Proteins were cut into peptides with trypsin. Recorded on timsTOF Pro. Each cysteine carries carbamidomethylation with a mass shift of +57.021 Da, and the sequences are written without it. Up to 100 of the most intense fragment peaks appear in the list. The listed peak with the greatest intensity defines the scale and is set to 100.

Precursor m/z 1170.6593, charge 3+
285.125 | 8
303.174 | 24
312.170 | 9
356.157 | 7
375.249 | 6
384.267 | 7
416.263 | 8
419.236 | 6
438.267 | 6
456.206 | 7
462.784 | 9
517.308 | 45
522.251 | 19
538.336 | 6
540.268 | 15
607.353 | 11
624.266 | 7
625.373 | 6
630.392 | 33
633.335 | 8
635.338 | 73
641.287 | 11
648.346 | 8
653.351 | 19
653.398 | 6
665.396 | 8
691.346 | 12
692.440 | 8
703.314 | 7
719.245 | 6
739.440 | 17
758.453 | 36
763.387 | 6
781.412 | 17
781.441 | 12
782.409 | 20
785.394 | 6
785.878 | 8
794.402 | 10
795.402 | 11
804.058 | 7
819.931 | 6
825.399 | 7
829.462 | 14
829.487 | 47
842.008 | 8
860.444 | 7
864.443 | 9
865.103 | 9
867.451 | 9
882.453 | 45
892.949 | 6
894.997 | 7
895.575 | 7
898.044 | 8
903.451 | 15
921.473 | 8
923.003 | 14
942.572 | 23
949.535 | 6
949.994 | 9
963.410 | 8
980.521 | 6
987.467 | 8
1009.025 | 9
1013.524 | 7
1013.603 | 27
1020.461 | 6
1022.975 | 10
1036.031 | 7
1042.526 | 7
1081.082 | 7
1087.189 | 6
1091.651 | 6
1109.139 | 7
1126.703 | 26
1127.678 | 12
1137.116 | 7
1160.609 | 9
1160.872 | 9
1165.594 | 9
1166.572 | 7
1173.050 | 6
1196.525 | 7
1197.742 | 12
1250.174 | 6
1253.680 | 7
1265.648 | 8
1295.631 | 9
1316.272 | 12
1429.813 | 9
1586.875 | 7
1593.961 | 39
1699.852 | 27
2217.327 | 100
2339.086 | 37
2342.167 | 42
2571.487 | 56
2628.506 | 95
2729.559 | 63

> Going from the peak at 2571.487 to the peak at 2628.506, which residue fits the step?
That is a gap of 57.019, so it matches glycine (G) (residue mass 57.021).

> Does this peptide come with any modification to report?
Yes; cyclisation to pyroglutamate on the N-terminus.

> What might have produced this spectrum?
[-17.0265]-QLLDSLQTGPEQPNVIISPLSVALALAQLTLGAR
Match probability: 0.99
Next best: nothing close

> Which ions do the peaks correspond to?
2217.33 [y22], 2628.51 [y26], 635.34 [b6-H2O], 2729.56 [y27], 2571.49 [y25], 829.49 [y8], 882.45 [b8], 517.31 [y5], 1593.96 [y16], 758.45 [y7], 630.39 [y6], 1013.60 [y10], 1699.85 [b16-NH3], 1126.70 [y11], 303.17 [y3], 942.57 [y9], 522.25 [b5-H2O], 653.35 [b6], 781.41 [b7], 540.27 [b5], 1197.74 [y12], 864.44 [b8-H2O], 1165.59 [b11], 462.78 [y9-H2O^2], 921.47 [b9-H2O], 416.26 [y4], 1586.88 [y31^2], 763.39 [b7-H2O]

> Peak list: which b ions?
b5, b6, b7, b8 and b11.